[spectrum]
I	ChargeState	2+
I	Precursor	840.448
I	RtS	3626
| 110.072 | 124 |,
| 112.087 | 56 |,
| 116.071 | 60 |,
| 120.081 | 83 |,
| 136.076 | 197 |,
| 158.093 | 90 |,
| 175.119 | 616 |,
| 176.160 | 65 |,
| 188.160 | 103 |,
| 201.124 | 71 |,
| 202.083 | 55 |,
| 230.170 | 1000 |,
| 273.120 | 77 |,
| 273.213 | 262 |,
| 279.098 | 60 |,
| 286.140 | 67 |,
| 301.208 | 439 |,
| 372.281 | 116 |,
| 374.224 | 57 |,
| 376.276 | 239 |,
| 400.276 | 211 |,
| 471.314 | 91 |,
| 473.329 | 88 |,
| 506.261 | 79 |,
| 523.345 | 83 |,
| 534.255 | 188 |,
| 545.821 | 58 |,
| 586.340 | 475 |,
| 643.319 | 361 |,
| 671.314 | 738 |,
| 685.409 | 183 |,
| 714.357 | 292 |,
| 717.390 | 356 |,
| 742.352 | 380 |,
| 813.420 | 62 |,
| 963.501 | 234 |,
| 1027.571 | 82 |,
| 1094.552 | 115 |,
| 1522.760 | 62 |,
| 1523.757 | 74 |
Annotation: [(175.119, "y1 +R"), (717.390, "y6"), (1094.552, "y9 +VYD"), (301.208, "b1 +[+229.1629]-A"), (400.276, "b2 +V"), (471.314, "b3 +A"), (586.340, "b4 +D"), (685.409, "b5 +V"), (963.501, "b7 +YD"), (158.093, "y1-NH3"), (273.120, "y2-NH3"), (273.213, "a1"), (372.281, "a2"), (201.124, "internal IS"), (202.083, "internal SN"), (279.098, "internal YD"), (286.140, "internal VAD"), (112.087, "imm R-NH3"), (136.076, "imm Y"), (230.170, "tag ion")]
Sequence: [+229.1629]-AVADVYDISNIDR [secure]
Molecular formula: C70[13C]4H119N18[15N]O25
Theoretical neutral mass: 1678.8729 Da
Bond coverage: 7 of 12
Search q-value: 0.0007
From protein: Creatine kinase S-type, mitochondrial (Ckmt2, Q6P8J7)
Residues: 363-375
Measured neutral mass: 1678.881 Da
Residues the ladder does not order: Y6-D7, I8-D12

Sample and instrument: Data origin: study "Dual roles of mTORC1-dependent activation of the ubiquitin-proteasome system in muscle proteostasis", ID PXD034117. Material from Mus musculus was analysed. Recorded for this sample: material: skeletal muscle. The proteins were cleaved with trypsin. Measured on Q Exactive HF.